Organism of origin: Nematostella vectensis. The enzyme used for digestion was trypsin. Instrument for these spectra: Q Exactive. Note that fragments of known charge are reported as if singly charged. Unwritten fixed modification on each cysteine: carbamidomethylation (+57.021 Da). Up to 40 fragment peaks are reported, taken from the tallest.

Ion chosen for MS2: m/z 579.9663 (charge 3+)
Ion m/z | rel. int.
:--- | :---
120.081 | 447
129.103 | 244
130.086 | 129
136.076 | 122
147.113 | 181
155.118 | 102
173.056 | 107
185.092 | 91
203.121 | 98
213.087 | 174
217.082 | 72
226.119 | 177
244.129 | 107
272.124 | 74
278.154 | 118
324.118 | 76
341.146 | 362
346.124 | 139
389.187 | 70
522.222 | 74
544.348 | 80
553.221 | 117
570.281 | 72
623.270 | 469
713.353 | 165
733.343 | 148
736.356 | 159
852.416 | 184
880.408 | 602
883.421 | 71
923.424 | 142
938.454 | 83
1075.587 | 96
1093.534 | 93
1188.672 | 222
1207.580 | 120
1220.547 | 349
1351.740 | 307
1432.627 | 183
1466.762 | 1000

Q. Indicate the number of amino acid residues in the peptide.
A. The peptide has 15 residues.

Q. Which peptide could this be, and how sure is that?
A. DGVDYIRPYDVANLK, probability 99%

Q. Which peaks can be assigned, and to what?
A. 147.113 = y1; 544.348 = y5; 1075.587 = y9; 1188.672 = y10; 1351.740 = y11; 1466.762 = y12; 173.056 = b2; 272.124 = b3; 129.103 = y1-H2O; 130.086 = y1-NH3; 244.129 = a3; 136.076 = imm(Y)

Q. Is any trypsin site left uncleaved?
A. No, none.

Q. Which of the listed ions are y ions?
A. y1, y5, y9, y10, y11 and y12.

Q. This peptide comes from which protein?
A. Proteasome subunit beta (NEMVEDRAFT_v1g127396, A7SQB6), residues 197 to 211.

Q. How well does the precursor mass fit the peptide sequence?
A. The m/z calculates to 579.9651, so the error is +2.1 ppm.